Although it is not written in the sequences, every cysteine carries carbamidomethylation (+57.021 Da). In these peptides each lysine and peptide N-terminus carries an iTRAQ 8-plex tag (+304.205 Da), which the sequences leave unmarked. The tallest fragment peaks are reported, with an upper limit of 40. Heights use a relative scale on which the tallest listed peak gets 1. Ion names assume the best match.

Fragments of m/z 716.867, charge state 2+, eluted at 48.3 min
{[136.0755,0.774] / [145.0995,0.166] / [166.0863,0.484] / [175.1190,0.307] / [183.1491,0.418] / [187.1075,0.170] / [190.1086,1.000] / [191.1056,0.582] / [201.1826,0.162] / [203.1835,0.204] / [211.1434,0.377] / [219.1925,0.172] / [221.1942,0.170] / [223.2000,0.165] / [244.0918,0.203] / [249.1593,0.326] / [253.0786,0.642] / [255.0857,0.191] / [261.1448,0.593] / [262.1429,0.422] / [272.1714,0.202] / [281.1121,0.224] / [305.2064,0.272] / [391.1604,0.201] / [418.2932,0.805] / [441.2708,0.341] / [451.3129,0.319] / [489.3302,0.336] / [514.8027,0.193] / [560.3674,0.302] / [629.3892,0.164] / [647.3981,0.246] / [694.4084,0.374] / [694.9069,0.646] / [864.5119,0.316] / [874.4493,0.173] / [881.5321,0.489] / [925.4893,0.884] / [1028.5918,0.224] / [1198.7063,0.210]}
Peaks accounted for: b6 (925.49); b1 (418.29); imm(Y) (136.08); y1 (166.09); b2 (489.33); b3 (560.37); b4 (647.40); y2 (281.11); y3-H2O (391.16); b4-H2O (629.39)
Best candidate: IAASYDVQDF, probability 0.99
Elemental formula: C58[13C]7H97N14[15N]O21; Calculated mass: 1431.7189 Da; Backbone bonds with an ion: 7 of 9; Termini: one end was not made by the enzyme; Order not fixed by the main ion series: Y5-D6, V7-Q8

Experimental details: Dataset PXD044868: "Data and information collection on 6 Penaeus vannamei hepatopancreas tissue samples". Taxon: Penaeus vannamei. Sample conditions: material: hepatopancreas; treatment: white spot syndrome virus infection; time: 12 h post infection. Proteins were digested with trypsin. Spectra from Q Exactive HF.